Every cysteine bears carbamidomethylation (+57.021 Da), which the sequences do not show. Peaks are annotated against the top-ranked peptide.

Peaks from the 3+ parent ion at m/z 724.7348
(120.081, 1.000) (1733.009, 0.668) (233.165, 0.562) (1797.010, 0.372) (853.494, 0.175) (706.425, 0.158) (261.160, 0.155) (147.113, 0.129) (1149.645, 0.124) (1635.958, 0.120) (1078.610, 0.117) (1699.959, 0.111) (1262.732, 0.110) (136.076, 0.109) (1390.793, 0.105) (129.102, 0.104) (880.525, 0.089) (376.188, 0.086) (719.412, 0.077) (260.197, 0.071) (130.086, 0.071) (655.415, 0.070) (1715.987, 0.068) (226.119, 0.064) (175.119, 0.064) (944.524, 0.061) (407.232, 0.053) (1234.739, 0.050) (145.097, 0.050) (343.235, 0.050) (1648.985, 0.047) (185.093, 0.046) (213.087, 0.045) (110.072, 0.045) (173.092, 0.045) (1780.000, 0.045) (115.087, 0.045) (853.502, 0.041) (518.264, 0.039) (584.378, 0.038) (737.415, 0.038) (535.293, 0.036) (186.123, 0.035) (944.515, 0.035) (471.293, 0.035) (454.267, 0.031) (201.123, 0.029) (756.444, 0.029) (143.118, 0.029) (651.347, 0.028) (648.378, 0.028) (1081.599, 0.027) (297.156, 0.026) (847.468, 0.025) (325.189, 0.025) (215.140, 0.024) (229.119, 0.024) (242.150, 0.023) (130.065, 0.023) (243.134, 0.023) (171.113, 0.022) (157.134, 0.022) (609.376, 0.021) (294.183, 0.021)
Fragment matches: 147.113 y1 | 260.197 y2 | 407.232 y3 | 535.293 y4 | 648.378 y5 | 719.412 y6 | 847.468 y7 | 944.524 y8 | 1699.959 y14 | 1797.010 y15 | 261.160 b2 | 376.188 b3 | 1081.599 b9 | 129.102 y1-H2O | 130.086 y1-NH3 | 343.235 y3-CH4SO | 471.293 y4-CH4SO | 518.264 y4-NH3 | 584.378 y5-CH4SO | 655.415 y6-CH4SO | 880.525 y8-CH4SO | 1635.958 y14-CH4SO | 1733.009 y15-CH4SO | 233.165 a2 | 185.093 internal-DP-CO | 201.123 internal-LD-CO | 213.087 internal-DP | 215.140 internal-LE-CO | 226.119 internal-PQ | 229.119 internal-LD | 242.150 internal-IQ | 243.134 internal-LE | 297.156 internal-PQA | 609.376 internal-PLRLE | 706.425 internal-PPLRLE | 756.444 internal-PLRLEF | 120.081 immonium F
ID: FLDPPLRLEFPQAIQM(+15.99)LK
Assignment confidence: 0.99
PTMs: oxidation on M16; Calculated monoisotopic mass: 2171.1813 Da; Bonds covered: 12 of 17

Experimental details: Species in the dataset: Spodoptera frugiperda and Trichoplusia ni. The sample: strain: Sf21; material: cells; extract: tryptic peptides, high pH reversed-phase prefractionated; method: MaxQuant Andromeda peak list, HCD FTMS. Proteolysis was carried out with trypsin. These are deconvoluted peaks, so an ion of higher charge, the precursor included, can appear at its 1+ m/z.